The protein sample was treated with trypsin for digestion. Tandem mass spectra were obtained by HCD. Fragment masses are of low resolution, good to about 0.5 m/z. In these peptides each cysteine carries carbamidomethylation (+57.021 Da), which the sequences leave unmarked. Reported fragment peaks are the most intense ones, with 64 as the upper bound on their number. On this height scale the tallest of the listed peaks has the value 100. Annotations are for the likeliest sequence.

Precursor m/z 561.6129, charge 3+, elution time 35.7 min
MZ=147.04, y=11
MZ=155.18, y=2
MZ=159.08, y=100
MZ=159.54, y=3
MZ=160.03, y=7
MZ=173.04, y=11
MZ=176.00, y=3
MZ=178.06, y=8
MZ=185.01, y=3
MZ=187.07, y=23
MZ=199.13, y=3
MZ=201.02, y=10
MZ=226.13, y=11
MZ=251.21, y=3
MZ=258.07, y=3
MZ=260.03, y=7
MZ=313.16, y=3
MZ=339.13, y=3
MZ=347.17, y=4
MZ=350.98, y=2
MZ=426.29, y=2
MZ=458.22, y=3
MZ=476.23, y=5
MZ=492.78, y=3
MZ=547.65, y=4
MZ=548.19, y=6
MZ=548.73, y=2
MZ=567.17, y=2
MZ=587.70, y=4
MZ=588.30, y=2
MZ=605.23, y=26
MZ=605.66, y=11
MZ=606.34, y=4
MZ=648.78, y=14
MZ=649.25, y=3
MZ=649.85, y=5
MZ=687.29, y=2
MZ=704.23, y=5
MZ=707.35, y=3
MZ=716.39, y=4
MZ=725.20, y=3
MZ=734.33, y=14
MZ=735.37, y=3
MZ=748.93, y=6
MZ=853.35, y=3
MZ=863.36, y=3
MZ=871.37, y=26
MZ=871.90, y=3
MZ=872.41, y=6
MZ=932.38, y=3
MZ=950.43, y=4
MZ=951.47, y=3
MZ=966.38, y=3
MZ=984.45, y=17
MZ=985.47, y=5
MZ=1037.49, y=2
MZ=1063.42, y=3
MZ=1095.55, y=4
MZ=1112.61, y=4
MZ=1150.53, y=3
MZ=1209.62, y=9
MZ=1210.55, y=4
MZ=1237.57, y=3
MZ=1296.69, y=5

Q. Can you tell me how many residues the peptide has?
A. It has 15 residues.

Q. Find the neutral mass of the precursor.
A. Neutral mass: 1681.817 Da; formula: (m/z − 1.00728) × 3.

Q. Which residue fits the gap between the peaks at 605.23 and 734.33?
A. Here the gap is 129.10, a match for glutamate (E) with its residue mass of 129.04.

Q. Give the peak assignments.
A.
147.04 → y1 +K
347.17 → y3 +SL
476.23 → y4 +E
605.23 → y5 +E
734.33 → y6 +E
871.37 → y7 +H
984.45 → y8 +L
492.78 → y8++
1112.61 → y9 +Q
1209.62 → y10 +P
605.66 → y10++
1296.69 → y11 +S
648.78 → y11++
748.93 → y13++ +AE
187.07 → b2 +SV
258.07 → b3 +A
458.22 → y4-H2O
588.30 → y5-NH3
716.39 → y6-H2O
853.35 → y7-H2O
932.38 → b9-NH3
159.08 → a2
735.37 → y6 M+1
985.47 → y8 M+1
1210.55 → y10 M+1

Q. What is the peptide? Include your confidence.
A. SVAESPQLHEEESLK
Confidence in the match: 0.99

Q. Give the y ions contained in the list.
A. y1, y3, y4, y5, y6, y7, y8, y9, y10, y11 and y13.

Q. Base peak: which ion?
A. m/z 159.08, ion a2, the first 2 residues (SV), charge 1+, minus CO.

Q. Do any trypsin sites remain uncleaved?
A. No, none.

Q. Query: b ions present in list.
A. b2 and b3.